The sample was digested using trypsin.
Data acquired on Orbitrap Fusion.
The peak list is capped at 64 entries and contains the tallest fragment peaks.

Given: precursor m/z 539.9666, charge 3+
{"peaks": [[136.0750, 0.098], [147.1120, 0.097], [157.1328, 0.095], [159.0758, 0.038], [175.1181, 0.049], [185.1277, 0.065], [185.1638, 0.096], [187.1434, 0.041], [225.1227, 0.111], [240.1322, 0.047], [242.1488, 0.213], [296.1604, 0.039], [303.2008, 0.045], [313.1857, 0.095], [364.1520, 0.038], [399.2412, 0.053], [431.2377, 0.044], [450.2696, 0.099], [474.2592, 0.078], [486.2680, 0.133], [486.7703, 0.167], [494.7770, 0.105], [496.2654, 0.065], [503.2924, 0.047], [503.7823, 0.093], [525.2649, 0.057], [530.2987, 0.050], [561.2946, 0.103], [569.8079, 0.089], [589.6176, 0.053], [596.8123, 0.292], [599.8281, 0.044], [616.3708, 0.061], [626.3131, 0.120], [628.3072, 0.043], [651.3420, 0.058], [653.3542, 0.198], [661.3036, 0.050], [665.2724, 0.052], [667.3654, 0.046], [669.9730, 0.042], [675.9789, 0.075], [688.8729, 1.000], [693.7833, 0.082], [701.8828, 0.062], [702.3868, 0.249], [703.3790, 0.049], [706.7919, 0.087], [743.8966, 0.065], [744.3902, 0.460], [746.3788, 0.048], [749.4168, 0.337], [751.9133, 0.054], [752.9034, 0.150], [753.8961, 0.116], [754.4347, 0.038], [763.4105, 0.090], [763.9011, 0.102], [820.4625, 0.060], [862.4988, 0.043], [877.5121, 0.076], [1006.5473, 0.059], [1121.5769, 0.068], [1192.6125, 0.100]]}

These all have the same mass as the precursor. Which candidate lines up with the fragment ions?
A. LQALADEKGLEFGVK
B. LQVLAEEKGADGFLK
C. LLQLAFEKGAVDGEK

A. Count of matched b and y ions: 16 for A, 4 for B and 2 for C.

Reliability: 0.99
Marked peaks: y1 (147.1120), int AL-CO (157.1328), int AL (185.1277), b2-NH3 (225.1227), b2 (242.1488), b3-NH3 (296.1604), y3 (303.2008), b3 (313.1857), y4 (450.2696), y9-H2O++ (494.7770), y9++ (503.7823), y10++ (561.2946), y11++ (596.8123), y12++ (653.3542), y13++ (688.8729), y14-H2O++ (743.8966), y14-NH3++ (744.3902), y7 (749.4168), y14++ (752.9034), y8 (877.5121), y9 (1006.5473), y10 (1121.5769), y11 (1192.6125)